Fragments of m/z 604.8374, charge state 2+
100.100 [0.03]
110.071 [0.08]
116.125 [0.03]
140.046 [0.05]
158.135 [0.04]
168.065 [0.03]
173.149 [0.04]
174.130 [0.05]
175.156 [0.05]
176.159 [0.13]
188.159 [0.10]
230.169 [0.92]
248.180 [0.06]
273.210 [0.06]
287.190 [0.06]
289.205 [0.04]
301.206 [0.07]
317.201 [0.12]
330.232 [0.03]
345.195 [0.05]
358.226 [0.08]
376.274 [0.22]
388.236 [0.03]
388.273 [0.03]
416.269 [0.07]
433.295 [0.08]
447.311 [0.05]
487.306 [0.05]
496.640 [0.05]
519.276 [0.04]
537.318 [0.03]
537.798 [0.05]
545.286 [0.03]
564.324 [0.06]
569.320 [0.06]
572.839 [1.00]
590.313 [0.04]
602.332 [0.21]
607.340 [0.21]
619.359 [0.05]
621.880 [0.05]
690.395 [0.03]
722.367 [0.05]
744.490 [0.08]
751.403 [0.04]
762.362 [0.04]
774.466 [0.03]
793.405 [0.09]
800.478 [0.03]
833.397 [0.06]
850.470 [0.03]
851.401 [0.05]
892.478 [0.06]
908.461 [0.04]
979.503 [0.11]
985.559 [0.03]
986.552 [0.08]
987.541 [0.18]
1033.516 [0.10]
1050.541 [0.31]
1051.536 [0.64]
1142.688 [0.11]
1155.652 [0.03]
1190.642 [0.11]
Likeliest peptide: (+229.16)-SVADC(+57.02)AK(+229.16) [99%]
Mods: a TMT 6/10/11-plex tag on the N-terminus, carbamidomethylation on C5 and a TMT 6/10/11-plex tag on K7
Monoisotopic mass: 1207.6637 Da
Backbone bonds with an ion: 6 of 6
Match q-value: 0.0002
From protein: WSC domain-containing protein (NEMVEDRAFT_v1g217904, A7SV14)
Order not shown by the fragments: none
Peak labels: 230.169 tag ion, 289.205 a1, 317.201 b1, 376.274 y1, 388.273 a2, 416.269 b2, 447.311 y2, 487.306 b3, 590.313 y3-NH3, 602.332 b4, 607.340 y3, 722.367 y4, 762.362 b5, 793.405 y5, 833.397 b6, 892.478 y6

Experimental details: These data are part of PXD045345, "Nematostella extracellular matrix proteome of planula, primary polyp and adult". The origin of the sample is Nematostella vectensis. The sample: material: decellularized mesoglea (extracellular matrix). The protein sample was treated with trypsin for digestion. Spectra were acquired on Q Exactive.